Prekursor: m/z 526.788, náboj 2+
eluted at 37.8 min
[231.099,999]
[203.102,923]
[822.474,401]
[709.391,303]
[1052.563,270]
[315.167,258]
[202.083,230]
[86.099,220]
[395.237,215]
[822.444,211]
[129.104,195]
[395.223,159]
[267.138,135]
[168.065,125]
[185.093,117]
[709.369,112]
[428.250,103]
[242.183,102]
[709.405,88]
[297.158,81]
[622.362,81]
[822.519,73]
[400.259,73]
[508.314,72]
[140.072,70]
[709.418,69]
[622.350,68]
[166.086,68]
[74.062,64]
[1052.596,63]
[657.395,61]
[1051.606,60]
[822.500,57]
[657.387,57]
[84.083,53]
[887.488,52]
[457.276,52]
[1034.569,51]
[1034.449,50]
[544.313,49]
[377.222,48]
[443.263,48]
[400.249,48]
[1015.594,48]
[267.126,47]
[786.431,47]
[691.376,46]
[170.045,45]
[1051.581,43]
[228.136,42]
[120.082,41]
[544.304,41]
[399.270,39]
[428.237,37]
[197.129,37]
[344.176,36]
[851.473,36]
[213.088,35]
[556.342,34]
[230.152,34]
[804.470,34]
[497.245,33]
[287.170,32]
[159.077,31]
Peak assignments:
  166.086 y1
  267.138 y2
  622.350 y5
  822.474 y7
  231.099 b2
  786.431 b7
  887.488 b8
  804.470 y7-H2O
  213.088 b2-H2O
  203.102 a2
  1052.563 precursor
  228.136 LN internal
  457.276 KLNT internal
  86.099 imm. L/I
  120.082 imm. F
Possible peptides:
- TETVKLNTF (90%)
Modifications: none; Formula: C47H77N11O16; Monoisotopic mass: 1051.5550 Da; Share of listed intensity explained: 45%; Cleavages seen: 4 of 8; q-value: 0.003; Taxon: Homo sapiens

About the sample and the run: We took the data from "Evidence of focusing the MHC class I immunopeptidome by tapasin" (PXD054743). This one is from Homo sapiens. Experimental condition: strain: LCL 721.220; material: B-lymphoblast cell line; genotype: HLA-B*44:02 with tapasin; extract: MHC class I immunoaffinity purified peptides, acid eluted; fraction: 5. The analysis was done without digesting the sample with a protease. The peptides were measured on TripleTOF 5600.